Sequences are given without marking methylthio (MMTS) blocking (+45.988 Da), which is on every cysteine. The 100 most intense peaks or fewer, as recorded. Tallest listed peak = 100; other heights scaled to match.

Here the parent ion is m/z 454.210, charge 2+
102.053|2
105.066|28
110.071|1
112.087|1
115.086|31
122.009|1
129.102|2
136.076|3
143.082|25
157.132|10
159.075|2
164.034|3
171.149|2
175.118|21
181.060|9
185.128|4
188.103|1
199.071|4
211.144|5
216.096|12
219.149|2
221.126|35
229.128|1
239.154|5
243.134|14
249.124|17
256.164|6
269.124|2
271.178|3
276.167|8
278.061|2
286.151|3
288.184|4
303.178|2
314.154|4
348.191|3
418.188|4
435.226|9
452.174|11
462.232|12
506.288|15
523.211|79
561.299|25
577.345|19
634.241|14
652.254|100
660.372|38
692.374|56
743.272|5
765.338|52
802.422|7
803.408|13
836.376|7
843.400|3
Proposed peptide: AALEACQR
Probability correct: 0.99
PTMs: only the fixed ones
Chemical formula: C35H62N12O12S2
Matched intensity: 51%
Bonds covered: 7 of 7
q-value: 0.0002
Neutral mass: 906.405 Da
Residues whose order the peaks leave open: none
Peak assignments: 112.087 immonium R-NH3; 115.086 a2; 143.082 b2; 157.132 AL-CO internal; 175.118 y1; 185.128 AL internal; 243.134 LE internal; 256.164 b3; 278.061 CQ internal; 286.151 y2-NH3; 303.178 y2; 452.174 y3; 523.211 y4; 634.241 y5-H2O; 652.254 y5; 765.338 y6; 836.376 y7
Likely co-fragmented peptide: TFVVGETR, charge 2, m/z 454.75; its peaks: 249.124 b2; 276.167 y2; 348.191 b3; 462.232 y4; 561.299 y5; 660.372 y6

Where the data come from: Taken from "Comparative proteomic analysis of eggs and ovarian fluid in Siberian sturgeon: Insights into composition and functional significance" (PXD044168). Sample organism: Acipenser baerii. The proteins underwent trypsin digestion. Tandem mass spectra were obtained on Orbitrap Exploris 480.